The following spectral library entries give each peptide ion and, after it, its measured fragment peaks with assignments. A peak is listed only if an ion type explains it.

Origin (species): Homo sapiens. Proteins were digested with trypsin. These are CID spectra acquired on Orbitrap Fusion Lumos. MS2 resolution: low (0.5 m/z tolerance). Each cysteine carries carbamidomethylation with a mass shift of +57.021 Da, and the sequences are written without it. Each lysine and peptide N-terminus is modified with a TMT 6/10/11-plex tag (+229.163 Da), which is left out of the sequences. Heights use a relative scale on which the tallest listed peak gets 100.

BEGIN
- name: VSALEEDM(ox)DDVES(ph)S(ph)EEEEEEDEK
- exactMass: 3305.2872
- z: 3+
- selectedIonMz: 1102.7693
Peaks
1449.7 <100> = b11; 878.3 <75> = y5; 1007.3 <66> = y6; 749.3 <66> = y4; 1450.7 <61> = b11 13C; 620.3 <52> = y3; 1578.7 <51> = b12; 880.5 <47> = y12-H3PO4^2;
858.4 <42> = b6; 1579.7 <41> = b12 13C; 929.4 <38> = y12^2; 729.3 <36> = b5; 376.4 <32> = y1; 505.3 <32> = y2; 1136.5 <31> = y7; 600.3 <30> = b4;
1295.3 <30> = b20-H3PO4^2; 1466.4 <27> = b22^2; 1351.5 <23> = b10 13C; 879.3 <23> = y5 13C; 930.1 <23> = y13-H3PO4^2; 750.5 <22> = y4 13C; 1350.5 <22> = b10; 1120.5 <22> = b8;
1008.3 <19> = y6 13C; 487.3 <18> = b3 or y2-H2O; 1344.1 <18> = b20^2; 1137.5 <17> = y7 13C; 864.5 <16> = b13-H2O^2; 730.3 <16> = b5 13C; 860.4 <16> = y5-H2O; 621.3 <16> = y3 13C;
1354.2 <16> = y19^2; 1044.9 <15> = y15-H3PO4^2; 1265.6 <15> = y8; 1225.4 <15> = y17^2; 1215.2 <15> = b18^2; 989.4 <14> = y6-H2O; 601.3 <13> = b4 13C; 859.4 <12> = b6 13C;
972.4 <11> = b15-H3PO4^2; 1247.5 <11> = y8-H2O; 987.3 <10> = y14-H3PO4^2; 1085.9 <10> = b16^2; 1279.4 <10> = b19^2; 789.8 <9> = b12^2
END
Estimated confidence: 99%

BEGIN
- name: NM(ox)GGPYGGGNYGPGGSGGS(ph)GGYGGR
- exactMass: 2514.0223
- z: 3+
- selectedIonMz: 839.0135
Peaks
657.5 <100> = b11^2; 601.9 <51> = y14^2; 573.5 <47> = y13^2; 790.2 <33> = y8; 865.3 <30> = b6; 524.5 <29> = y13-H3PO4^2 or y12^2; 826.0 <27> = y19^2 or b16-H2O^2; 683.5 <26> = y15^2;
1313.5 <26> = b11; 553.0 <24> = y14-H3PO4^2; 1314.5 <23> = b11 13C; 1370.6 <22> = b12; 1150.5 <22> = b10; 817.3 <19> = y19-NH3^2 or y19-H2O^2; 1202.4 <19> = y14; 686.0 <19> = b12^2;
1371.6 <16> = b12 13C; 753.9 <14> = b14-H2O^2; 1145.4 <14> = y13; 749.2 <13> = y9-H3PO4; 866.3 <12> = b6 13C; 1151.6 <10> = b10 13C; 922.4 <9> = b7; 566.3 <9> = y6;
289.2 <9> = y3; 1146.3 <8> = y13 13C; 934.3 <7> = y10; 634.3 <7> = y15-H3PO4^2; 1065.0 <7> = b22-H3PO4^2; 1036.4 <6> = b9; 979.4 <6> = b8; 750.3 <5> = y9-H3PO4 13C;
452.2 <5> = y4; 702.3 <4> = b5; 797.3 <4> = y18^2
END
Estimated confidence: 90%
Other candidates: NM(ox)GGPYGGGNYGPGGS(ph)GGSGGYGGR 10%